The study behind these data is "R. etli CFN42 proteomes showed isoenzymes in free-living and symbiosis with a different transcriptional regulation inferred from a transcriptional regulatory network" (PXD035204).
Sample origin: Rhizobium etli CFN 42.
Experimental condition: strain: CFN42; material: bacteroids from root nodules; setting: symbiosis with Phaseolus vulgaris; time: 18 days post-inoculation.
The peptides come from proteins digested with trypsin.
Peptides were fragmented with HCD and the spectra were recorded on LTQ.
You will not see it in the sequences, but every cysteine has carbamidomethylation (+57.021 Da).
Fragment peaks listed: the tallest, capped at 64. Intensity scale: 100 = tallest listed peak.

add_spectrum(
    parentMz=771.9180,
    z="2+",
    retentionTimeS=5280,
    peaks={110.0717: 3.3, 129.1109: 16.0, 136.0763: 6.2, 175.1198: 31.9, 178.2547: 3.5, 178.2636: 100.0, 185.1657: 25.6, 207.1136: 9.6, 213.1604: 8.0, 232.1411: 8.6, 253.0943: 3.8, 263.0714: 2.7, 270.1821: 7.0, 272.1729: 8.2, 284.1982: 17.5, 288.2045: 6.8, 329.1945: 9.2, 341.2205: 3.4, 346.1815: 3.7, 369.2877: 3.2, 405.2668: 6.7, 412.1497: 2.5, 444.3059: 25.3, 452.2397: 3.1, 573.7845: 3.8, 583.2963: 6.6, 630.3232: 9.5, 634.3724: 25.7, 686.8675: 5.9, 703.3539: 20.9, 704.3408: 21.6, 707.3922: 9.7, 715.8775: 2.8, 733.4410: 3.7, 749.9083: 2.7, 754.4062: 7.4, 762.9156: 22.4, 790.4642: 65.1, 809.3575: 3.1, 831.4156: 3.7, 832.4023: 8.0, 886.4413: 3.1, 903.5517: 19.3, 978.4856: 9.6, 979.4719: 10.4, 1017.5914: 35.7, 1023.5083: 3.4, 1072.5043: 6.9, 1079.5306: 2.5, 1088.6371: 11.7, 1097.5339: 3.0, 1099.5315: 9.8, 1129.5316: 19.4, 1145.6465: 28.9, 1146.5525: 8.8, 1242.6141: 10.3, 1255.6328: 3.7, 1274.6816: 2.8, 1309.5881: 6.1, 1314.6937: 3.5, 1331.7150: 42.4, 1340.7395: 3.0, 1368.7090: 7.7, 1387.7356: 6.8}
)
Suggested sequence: IGILGGENETDRLR
Confidence: 99%
PTMs: none; Formula: C64H111N21O23; Calculated mass: 1541.8162 Da; Share of listed intensity explained: 26%; Cleavages seen: 8 of 13; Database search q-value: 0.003; Protein match: Probable phosphonate ABC transporter, substrate-binding protein (RHE_CH00159, Q2KDV2); Protein positions: 29-42; Residues the ladder does not order: I1-G2, G5-E7, E9-D11
Peak assignments: 175.1198: y1, 444.3059: y3, 762.9156: prec-H2O(2+), 1129.5316: y10-NH3, 284.1982: b3, 1242.6141: y11-NH3, 1099.5315: b11, 630.3232: y11(2+), 1146.5525: y10, 1368.7090: b13, 754.4062: b8, 1072.5043: y9-NH3, 288.2045: y2, 686.8675: y12(2+), 573.7845: y10(2+), 1255.6328: b12, 341.2205: internal-GILG, 452.2397: y7(2+), 886.4413: y7-NH3